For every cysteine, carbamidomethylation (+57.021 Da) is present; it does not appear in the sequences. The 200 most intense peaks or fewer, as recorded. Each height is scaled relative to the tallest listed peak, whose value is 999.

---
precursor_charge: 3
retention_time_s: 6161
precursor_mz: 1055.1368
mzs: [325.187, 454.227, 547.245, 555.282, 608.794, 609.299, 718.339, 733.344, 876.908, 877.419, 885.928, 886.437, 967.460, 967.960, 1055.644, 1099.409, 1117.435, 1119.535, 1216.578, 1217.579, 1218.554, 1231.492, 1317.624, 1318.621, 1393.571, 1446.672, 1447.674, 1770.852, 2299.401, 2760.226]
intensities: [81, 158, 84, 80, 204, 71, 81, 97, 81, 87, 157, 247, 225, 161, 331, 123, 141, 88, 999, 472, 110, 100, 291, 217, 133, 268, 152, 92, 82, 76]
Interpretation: GGSADADDADEIIYPNIETPGSELSVEENR
Certainty: fairly confident
Close rivals: none
Chemical formula: C131H203N35O56 | Calculated monoisotopic mass: 3162.4113 Da | Bonds covered: 9 of 29 | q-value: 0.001 | From protein: Uncharacterized protein (RvY_15329-1, A0A1D1VUI5) | Observed mass: 3162.389 Da
Peak identities:
- 325.187: int. PNI
- 454.227: int. PNIE
- 547.245: y4+
- 608.794: y11++
- 609.299: y11++ 13C
- 733.344: y6+
- 885.928: y16++
- 886.437: y16++ 13C
- 967.460: y17++
- 967.960: y17++ 13C
- 1099.409: b12-H2O+
- 1117.435: b12+
- 1119.535: y10+
- 1216.578: y11+
- 1217.579: y11+ 13C
- 1317.624: y12+
- 1318.621: y12+ 13C
- 1393.571: b14+
- 1446.672: y13+
- 1447.674: y13+ 13C
- 1770.852: y16+

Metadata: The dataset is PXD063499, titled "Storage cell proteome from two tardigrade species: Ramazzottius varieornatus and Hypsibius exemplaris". The study covers Ramazzottius varieornatus and Hypsibius exemplaris. Conditions of this sample: material: storage cells; treatment: starved 48 h. Peptides were generated by digestion with trypsin. Mass spectrometer Orbitrap Exploris 480, fragmentation HCD.